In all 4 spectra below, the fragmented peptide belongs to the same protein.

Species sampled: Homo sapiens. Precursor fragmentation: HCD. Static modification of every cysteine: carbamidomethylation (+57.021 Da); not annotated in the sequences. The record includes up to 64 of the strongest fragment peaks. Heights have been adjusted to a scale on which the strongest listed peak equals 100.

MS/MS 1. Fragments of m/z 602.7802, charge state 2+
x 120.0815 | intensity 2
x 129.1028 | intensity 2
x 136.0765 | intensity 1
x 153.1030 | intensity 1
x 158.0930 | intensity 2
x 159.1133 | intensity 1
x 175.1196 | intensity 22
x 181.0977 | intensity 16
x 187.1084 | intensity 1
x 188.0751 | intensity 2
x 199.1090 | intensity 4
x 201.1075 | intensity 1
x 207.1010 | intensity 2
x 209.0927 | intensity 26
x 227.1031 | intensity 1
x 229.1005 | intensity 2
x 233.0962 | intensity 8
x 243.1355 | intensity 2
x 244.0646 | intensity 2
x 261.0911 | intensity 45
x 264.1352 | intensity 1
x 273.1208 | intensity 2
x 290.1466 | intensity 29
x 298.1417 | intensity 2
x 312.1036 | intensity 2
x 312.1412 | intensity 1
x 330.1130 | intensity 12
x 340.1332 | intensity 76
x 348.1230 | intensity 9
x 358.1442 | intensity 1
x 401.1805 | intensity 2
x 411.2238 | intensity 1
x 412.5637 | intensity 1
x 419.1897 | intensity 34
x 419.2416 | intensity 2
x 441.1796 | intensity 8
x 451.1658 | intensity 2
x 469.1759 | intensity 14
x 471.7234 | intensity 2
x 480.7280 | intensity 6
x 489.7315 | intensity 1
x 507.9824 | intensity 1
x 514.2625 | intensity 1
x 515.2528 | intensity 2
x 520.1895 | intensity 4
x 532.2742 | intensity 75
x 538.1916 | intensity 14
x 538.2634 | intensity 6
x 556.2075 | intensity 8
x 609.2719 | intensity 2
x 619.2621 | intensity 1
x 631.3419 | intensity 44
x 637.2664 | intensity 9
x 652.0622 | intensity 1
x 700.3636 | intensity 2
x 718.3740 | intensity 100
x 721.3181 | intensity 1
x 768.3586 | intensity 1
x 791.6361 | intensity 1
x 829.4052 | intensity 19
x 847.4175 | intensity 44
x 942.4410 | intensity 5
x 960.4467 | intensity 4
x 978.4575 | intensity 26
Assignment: EPMESVLEDR
Reliability: 0.99
Runners-up: none
Peaks accounted for: 158.0930 is y1-17 | 159.1133 is int SV-28 | 175.1196 is y1 | 187.1084 is int SV | 199.1090 is a2 | 201.1075 is int PM-28 | 209.0927 is b2-18 | 227.1031 is b2 | 229.1005 is int PM | 233.0962 is int ME-28 | 243.1355 is int LE | 261.0911 is int ME | 273.1208 is y2-17 | 290.1466 is y2 | 330.1130 is int MES-18 | 340.1332 is b3-18 | 348.1230 is int MES | 358.1442 is b3 | 401.1805 is y3-18 | 419.1897 is y3 | 469.1759 is b4-18 | 480.7280 is y8-18^2+ | 489.7315 is y8^2+ | 514.2625 is y4-18 | 515.2528 is y4-17 | 532.2742 is y4 | 538.2634 is y9^2+ | 556.2075 is b5-18 | 631.3419 is y5 | 700.3636 is y6-18 | 718.3740 is y6 | 768.3586 is b7-18 | 829.4052 is y7-18 | 847.4175 is y7 | 960.4467 is y8-18 | 978.4575 is y8

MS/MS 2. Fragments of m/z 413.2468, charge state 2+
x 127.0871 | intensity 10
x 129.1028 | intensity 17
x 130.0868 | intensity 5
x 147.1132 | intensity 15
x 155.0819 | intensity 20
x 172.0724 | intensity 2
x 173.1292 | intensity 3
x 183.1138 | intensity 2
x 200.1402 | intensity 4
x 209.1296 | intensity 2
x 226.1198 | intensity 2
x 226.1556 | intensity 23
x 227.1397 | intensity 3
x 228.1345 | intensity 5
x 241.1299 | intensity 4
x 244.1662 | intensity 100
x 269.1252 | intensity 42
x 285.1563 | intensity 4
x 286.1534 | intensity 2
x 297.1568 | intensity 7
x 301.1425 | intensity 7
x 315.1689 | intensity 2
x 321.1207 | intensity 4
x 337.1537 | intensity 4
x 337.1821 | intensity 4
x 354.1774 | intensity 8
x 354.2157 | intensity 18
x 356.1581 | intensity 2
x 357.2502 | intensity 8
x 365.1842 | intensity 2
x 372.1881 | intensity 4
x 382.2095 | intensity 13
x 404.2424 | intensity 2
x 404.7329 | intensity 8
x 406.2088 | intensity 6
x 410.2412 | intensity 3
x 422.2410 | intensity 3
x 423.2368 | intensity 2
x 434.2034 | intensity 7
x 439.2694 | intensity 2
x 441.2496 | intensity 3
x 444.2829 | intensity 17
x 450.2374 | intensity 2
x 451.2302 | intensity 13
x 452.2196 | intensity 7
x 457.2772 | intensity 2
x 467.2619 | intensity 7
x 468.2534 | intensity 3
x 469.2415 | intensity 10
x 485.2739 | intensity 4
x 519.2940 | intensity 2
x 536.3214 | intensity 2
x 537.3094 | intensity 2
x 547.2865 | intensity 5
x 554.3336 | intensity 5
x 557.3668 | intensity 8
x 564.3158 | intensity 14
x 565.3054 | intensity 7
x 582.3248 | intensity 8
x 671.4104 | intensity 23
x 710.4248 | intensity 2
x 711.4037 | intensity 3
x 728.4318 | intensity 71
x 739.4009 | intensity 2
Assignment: PGNISLPK
Reliability: 0.99
Runners-up: none
Peaks accounted for: 127.0871 is a2 | 129.1028 is y1-18 | 130.0868 is y1-17 | 147.1132 is y1 | 155.0819 is b2 | 172.0724 is int GN | 200.1402 is int NI-28 | 226.1556 is y2-18 | 227.1397 is y2-17 | 228.1345 is int NI | 241.1299 is a3 | 244.1662 is y2 | 269.1252 is b3 | 285.1563 is int GNI | 297.1568 is int NIS-18 | 315.1689 is int NIS | 354.2157 is a4 | 357.2502 is y3 | 365.1842 is b4-17 | 372.1881 is int GNIS | 382.2095 is b4 | 404.2424 is prec-18^2+ | 404.7329 is prec-17^2+ | 441.2496 is a5 | 444.2829 is y4 | 451.2302 is b5-18 | 452.2196 is b5-17 | 469.2415 is b5 | 554.3336 is a6 | 557.3668 is y5 | 564.3158 is b6-18 | 565.3054 is b6-17 | 582.3248 is b6 | 671.4104 is y6 | 710.4248 is y7-18 | 711.4037 is y7-17 | 728.4318 is y7

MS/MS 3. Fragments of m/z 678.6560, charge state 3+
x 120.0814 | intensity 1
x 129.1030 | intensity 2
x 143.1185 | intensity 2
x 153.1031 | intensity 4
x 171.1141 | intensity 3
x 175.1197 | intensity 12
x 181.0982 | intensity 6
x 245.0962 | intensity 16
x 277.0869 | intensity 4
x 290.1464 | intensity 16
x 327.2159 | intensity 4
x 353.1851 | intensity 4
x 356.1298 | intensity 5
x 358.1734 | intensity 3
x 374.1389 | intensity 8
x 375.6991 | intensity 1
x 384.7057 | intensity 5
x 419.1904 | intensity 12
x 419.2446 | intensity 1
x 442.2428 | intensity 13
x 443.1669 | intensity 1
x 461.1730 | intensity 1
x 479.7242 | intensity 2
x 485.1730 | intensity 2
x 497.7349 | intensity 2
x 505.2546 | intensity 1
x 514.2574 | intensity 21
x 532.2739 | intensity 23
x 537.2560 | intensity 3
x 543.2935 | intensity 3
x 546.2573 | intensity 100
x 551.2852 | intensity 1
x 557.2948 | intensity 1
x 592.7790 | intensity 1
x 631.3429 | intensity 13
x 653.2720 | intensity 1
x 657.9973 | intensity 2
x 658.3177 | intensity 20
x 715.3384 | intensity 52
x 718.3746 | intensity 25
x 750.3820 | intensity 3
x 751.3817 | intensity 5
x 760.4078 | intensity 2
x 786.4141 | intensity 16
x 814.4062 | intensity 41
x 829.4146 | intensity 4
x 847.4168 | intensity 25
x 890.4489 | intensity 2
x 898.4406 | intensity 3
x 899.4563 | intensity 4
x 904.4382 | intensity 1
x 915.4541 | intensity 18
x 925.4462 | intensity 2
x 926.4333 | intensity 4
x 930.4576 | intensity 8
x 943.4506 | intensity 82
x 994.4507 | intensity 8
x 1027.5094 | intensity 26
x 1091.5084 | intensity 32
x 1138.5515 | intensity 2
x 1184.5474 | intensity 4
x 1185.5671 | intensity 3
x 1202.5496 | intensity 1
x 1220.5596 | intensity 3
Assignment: RAVDTDGVEPM[Oxidation]ESVLEDR
Reliability: 0.99
Runners-up: none
Peaks accounted for: 143.1185 is int AV-28 | 171.1141 is int AV | 175.1197 is y1 | 245.0962 is int PM[Oxidation] | 277.0869 is int M[Oxidation]E | 290.1464 is y2 | 327.2159 is b3 | 356.1298 is int EPM[Oxidation]-18 | 358.1734 is b7^2+ | 374.1389 is int EPM[Oxidation] | 419.1904 is y3 | 442.2428 is b4 | 461.1730 is int PM[Oxidation]ES | 497.7349 is y8^2+ | 514.2574 is y9-64^2+ | 532.2739 is y4 | 537.2560 is y9-18^2+ | 543.2935 is b5 | 546.2573 is y9^2+ | 631.3429 is y5 | 658.3177 is b6 | 715.3384 is b7 | 718.3746 is y6 | 786.4141 is a8 | 814.4062 is b8 | 829.4146 is y7-18 | 847.4168 is y7 | 915.4541 is a9 | 925.4462 is b9-18 | 926.4333 is b9-17 | 930.4576 is y8-64 | 943.4506 is b9 | 994.4507 is y8 | 1027.5094 is y9-64 | 1091.5084 is y9 | 1202.5496 is y10-18 | 1220.5596 is y10

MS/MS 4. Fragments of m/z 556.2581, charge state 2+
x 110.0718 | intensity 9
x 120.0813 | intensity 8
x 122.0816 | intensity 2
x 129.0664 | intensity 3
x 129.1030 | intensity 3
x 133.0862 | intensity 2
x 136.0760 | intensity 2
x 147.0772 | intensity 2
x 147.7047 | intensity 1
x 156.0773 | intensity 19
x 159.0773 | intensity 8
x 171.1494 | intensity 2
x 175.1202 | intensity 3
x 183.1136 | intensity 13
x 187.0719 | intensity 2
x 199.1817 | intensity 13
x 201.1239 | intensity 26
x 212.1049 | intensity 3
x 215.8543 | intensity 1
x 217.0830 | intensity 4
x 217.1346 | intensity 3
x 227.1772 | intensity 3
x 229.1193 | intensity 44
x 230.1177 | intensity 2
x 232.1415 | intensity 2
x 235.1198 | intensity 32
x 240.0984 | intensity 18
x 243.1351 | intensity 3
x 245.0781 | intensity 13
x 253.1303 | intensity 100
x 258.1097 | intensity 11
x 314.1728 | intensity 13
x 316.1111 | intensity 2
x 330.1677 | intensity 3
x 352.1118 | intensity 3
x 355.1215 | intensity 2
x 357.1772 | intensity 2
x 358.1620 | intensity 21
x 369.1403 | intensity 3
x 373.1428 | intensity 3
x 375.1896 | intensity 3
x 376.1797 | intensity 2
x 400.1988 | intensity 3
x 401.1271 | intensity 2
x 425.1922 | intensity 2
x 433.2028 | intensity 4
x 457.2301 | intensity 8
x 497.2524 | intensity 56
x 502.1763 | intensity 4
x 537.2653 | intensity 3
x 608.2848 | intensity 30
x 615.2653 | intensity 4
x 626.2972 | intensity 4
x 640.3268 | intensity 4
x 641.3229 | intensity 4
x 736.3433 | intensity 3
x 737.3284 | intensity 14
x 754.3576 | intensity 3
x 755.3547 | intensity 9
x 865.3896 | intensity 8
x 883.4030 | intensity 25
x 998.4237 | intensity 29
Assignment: LDEQEPFPH
Reliability: 0.99
Runners-up: none
Peaks accounted for: 110.0718 is immonium H | 120.0813 is immonium F | 156.0773 is y1 | 201.1239 is a2 | 217.0830 is int DE-28 | 229.1193 is b2 | 235.1198 is y2-18 | 240.0984 is int EQ-18 | 245.0781 is int DE | 253.1303 is y2 | 258.1097 is int EQ | 330.1677 is a3 | 358.1620 is b3 | 400.1988 is y3 | 497.2524 is y4 | 502.1763 is int DEQE | 608.2848 is y5-18 | 615.2653 is b5 | 626.2972 is y5 | 736.3433 is y6-18 | 737.3284 is y6-17 | 754.3576 is y6 | 865.3896 is y7-18 | 883.4030 is y7 | 998.4237 is y8

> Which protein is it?
Glutamyl-tRNA(Gln) amidotransferase subunit C, mitochondrial (GATC, O43716).

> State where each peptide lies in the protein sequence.
RAVDTDGVEPMESVLEDR (68-85), EPMESVLEDR (76-85), PGNISLPK (119-126), LDEQEPFPH (127-135).

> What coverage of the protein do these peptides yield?
The protein has 136 residues and they cover 35 of them (26%).